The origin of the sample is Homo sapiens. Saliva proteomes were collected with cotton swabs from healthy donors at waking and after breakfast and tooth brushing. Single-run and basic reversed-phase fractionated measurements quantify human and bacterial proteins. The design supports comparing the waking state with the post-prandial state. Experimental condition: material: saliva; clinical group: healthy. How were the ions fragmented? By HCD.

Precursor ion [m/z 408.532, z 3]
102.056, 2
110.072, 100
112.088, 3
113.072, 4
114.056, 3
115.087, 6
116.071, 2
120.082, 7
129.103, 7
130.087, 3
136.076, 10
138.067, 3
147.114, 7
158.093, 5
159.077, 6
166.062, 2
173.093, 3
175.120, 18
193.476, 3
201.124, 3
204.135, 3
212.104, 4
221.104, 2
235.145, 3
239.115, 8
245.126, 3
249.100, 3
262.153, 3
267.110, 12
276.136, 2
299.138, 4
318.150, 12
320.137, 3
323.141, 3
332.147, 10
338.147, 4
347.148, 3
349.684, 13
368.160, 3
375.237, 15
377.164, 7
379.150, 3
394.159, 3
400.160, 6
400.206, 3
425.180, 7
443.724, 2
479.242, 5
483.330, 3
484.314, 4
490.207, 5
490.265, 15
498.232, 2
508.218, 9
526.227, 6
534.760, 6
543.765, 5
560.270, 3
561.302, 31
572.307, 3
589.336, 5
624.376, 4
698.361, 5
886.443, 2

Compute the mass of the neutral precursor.
Take the m/z, subtract 1.00728, multiply what remains by 3, and you get 1222.574 Da.

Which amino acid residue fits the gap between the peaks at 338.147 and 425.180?
Here the gap is 87.033, a match for serine (S) with its residue mass of 87.032.

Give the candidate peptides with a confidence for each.
HEASTHADISR
Chance of being right: 0.99

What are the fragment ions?
102.056: imm. E
110.072: imm. H
112.088: imm. R-NH3
158.093: y(1)-NH3
159.077: internal AS
175.120: y(1)
201.124: internal IS
239.115: a(2)
245.126: y(2)-NH3
249.100: b(2)-H2O
262.153: y(2)
267.110: b(2)
320.137: b(3)-H2O
323.141: b(6)-H2O(2+)
332.147: b(6)(2+)
338.147: b(3)
349.684: y(6)(2+)
375.237: y(3)
400.206: y(7)(2+)
425.180: b(4)
443.724: y(8)(2+)
479.242: y(9)(2+)
490.265: y(4)
498.232: a(5)
508.218: b(5)-H2O
526.227: b(5)
534.760: y(10)-H2O(2+)
543.765: y(10)(2+)
561.302: y(5)
698.361: y(6)
886.443: y(8)

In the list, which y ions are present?
y1, y2, y3, y4, y5, y6, y7, y8, y9 and y10.

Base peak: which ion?
m/z 110.072 is identified as imm. H, representing the immonium ion of histidine.